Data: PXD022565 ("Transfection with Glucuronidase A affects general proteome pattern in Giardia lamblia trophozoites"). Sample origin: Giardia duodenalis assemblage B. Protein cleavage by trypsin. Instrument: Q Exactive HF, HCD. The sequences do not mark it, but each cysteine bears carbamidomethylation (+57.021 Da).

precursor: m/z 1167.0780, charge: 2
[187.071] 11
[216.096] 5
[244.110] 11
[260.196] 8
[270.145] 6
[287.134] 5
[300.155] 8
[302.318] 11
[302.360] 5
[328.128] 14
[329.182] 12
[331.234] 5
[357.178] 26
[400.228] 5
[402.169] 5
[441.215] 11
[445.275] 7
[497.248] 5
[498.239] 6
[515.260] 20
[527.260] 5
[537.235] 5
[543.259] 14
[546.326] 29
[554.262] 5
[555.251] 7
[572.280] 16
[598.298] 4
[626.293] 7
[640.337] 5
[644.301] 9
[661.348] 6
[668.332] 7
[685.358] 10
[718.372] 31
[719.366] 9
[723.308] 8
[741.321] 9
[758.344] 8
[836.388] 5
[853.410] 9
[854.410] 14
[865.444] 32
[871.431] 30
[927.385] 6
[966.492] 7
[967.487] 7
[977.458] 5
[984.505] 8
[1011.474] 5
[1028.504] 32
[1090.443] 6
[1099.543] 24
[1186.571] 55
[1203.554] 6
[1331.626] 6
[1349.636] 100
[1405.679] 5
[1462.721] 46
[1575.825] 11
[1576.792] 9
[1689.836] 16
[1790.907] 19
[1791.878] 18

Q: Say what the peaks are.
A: 260.196 = y2, 331.234 = y3, 445.275 = y4, 546.326 = y5, 661.348 = y6, 718.372 = y7, 865.444 = y8, 1028.504 = y9, 1099.543 = y10, 1186.571 = y11, 1349.636 = y12, 1462.721 = y13, 1575.825 = y14, 1689.836 = y15, 1790.907 = y16, 187.071 = b2, 300.155 = b3, 357.178 = b4, 543.259 = b5, 644.301 = b6, 758.344 = b7, 871.431 = b8, 984.505 = b9, 1011.474 = y9-NH3, 1331.626 = y12-H2O, 626.293 = b6-H2O, 741.321 = b7-NH3, 853.410 = b8-H2O, 854.410 = b8-NH3, 966.492 = b9-H2O, 967.487 = b9-NH3, 329.182 = a4, 515.260 = a5, 216.096 = TN internal, 244.110 = GW internal, 287.134 = TNA internal

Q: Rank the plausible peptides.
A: DALGWTNLIYSAYFGDTNAIK (99%)

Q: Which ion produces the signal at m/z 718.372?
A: m/z 718.372 = y7; the last 7 residues (GDTNAIK), charge 1+.

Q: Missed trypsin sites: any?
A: Zero missed sites.

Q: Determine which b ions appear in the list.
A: b2, b3, b4, b5, b6, b7, b8 and b9.

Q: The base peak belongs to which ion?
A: The identity of the m/z 1349.636 peak is y12: the last 12 residues (YSAYFGDTNAIK), charge 1+.